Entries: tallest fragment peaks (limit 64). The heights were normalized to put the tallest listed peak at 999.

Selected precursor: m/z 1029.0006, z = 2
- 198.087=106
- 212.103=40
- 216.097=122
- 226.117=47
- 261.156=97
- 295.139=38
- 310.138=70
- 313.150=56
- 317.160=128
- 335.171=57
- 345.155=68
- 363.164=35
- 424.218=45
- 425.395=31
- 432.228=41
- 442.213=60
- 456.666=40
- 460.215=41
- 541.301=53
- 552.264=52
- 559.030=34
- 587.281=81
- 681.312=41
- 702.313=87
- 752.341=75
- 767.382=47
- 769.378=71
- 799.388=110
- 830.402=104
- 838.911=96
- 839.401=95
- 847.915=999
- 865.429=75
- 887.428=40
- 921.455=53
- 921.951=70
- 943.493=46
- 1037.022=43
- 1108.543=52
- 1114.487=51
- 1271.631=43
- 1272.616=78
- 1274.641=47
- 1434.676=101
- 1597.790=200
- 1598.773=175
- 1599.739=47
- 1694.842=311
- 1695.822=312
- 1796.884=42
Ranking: {"GGTFPPDLEEAIKDYYNK": "99%"}
Error: +3.7 ppm
Bonds covered: 10 of 17
From protein: Phosphoenolpyruvate synthase (ppsA, O67899)
Location: 97-114
Organism: Aquifex aeolicus
Order not shown by the fragments: G1-T3, P6-L8, E9-A11, N17-K18
Ion assignments:
m/z 847.915: y14^2
m/z 1694.842: y14
m/z 1597.790: y13
m/z 216.097: b3
m/z 799.388: y13^2
m/z 198.087: b3-18
m/z 830.402: y6
m/z 261.156: y2
m/z 838.911: y14-18^2
m/z 839.401: y14-17^2
m/z 702.313: y5
m/z 587.281: y4
m/z 1272.616: y10
m/z 921.951: y15^2 isotope
m/z 310.138: internal-PPD
m/z 345.155: b4-18
m/z 442.213: b5-18
m/z 335.171: a4
m/z 921.455: y15^2
m/z 552.264: internal-PPDLE
m/z 1114.487: b11
m/z 767.382: b8-18
m/z 943.493: y7
m/z 424.218: y3
m/z 460.215: b5
m/z 681.312: internal-PPDLEE
m/z 363.164: b4

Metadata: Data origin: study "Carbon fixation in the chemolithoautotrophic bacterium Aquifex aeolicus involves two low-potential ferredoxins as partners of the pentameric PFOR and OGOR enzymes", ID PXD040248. The sample is from Aquifex aeolicus. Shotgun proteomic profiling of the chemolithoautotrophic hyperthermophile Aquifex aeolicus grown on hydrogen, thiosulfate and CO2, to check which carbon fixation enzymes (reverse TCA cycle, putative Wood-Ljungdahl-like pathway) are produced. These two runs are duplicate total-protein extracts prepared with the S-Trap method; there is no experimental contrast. Digested with trypsin. The instrument was Q Exactive, and the fragmentation method was HCD.